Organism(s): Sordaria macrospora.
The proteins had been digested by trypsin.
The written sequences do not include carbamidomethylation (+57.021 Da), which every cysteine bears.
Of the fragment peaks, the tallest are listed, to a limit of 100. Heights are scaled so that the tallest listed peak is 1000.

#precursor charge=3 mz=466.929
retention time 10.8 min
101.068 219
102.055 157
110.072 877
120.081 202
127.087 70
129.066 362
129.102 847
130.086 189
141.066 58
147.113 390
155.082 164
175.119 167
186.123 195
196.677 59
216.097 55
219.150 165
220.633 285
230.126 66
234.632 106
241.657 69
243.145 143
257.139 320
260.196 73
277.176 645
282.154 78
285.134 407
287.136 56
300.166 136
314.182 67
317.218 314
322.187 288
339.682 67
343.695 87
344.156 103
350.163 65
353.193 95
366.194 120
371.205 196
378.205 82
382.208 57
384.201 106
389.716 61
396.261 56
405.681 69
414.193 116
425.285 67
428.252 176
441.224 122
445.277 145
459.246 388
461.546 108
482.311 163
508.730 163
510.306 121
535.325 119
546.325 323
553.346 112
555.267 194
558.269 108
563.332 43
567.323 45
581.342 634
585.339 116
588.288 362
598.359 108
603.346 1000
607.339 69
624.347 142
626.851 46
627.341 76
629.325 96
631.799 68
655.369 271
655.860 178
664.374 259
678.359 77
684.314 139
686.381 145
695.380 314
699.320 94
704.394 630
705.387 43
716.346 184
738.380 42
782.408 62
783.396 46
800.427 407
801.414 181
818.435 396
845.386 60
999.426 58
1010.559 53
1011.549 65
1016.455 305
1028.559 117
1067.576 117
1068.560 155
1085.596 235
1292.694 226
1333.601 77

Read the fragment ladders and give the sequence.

Given a precursor m/z of 466.929 and a charge of 3+, the neutral mass equals 1397.765 Da.

y ladder, read from the C-terminal end, beginning with water plus a proton (19.018):
y1 147.113: +128.095 = K
y2 260.196: +113.083 = L/I
y3 317.218: +57.022 = G
y4 445.277: +128.059 = Q
y5 546.325: +101.048 = T
y6 603.346: +57.021 = G
y7 704.394: +101.048 = T
y8 818.435: +114.041 = N
y ion 1085.596: +267.161 = a stretch of undetermined residues
Going from the last y ion to the whole peptide (MH+): 313.18 = a stretch of undetermined residues

b series, reading in from the N-terminus, initial value a proton (1.007):
b ion 129.066: +128.059 = a gap, perhaps Q, or A + G
b ion 314.182: +185.116 = a gap, perhaps G + K
b ion 371.205: +57.023 = G
b ion 581.342: +210.137 = a gap, perhaps L/I + P
b ion 695.380: +114.038 = N

What the steps support is [gap 128.059][gap 185.116]G[gap 210.137]NTGTQGLK; they leave the rest open. I and L are not distinguished.

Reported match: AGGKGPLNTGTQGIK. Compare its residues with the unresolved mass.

Gap 128.059 -> AG (128.059)
Gap 185.116 -> GK (185.116)
Gap 210.137 -> PL (210.137)
The whole peptide comes to 1397.763 Da, against 1397.765 measured.

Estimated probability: 99%
Annotated peaks: 603.35 [y(6)]; 129.10 [y(1)-H2O]; 581.34 [b(7)]; 704.39 [y(7)]; 800.43 [y(8)-H2O]; 818.44 [y(8)]; 147.11 [y(1)]; 129.07 [b(2)]; 546.33 [y(5)]; 317.22 [y(3)]; 695.38 [b(8)]; 655.37 [y(14)-H2O++]; 664.37 [y(14)++]; 1085.60 [y(11)]; 371.21 [b(5)]; 186.12 [int(GK)]; 130.09 [y(1)-NH3]; 801.41 [y(8)-NH3]; 655.86 [y(14)-NH3++]; 428.25 [y(4)-NH3]; 155.08 [int(GP)]; 1068.56 [y(11)-NH3]; 686.38 [y(7)-H2O]; 445.28 [y(4)]; 243.15 [int(GGK)]; 300.17 [int(GGKG)]; 1067.58 [y(11)-H2O]; 585.34 [y(6)-H2O]; 553.35 [a(7)]; 234.63 [b(6)++]; 344.16 [int(GTQG)]; 353.19 [b(5)-H2O]; 343.70 [y(7)-H2O++]; 678.36 [b(8)-NH3]; 627.34 [y(13)-NH3++]; 260.20 [y(2)]; 127.09 [int(GP-CO)]; 314.18 [b(4)]; 339.68 [b(8)-NH3++]; 1011.55 [y(10)-NH3]; 389.72 [b(9)-H2O++]; 382.21 [int(GPLN)]; 396.26 [int(KGPL)]; 287.14 [int(GTQ)]; 216.10 [int(NT)]; 1010.56 [y(10)-H2O]; 626.85 [y(13)-H2O++]; 563.33 [b(7)-H2O]
Probable second peptide in the scan: HFVGNEQEHFR/3 at m/z 467.22, with 175.12 [y(1)]; 285.13 [b(2)]; 322.19 [y(2)]; 384.20 [b(3)]; 441.22 [b(4)]; 459.25 [y(3)]; 555.27 [b(5)]; 588.29 [y(4)]; 684.31 [b(6)]; 716.35 [y(5)]; 845.39 [y(6)]; 1016.46 [y(8)]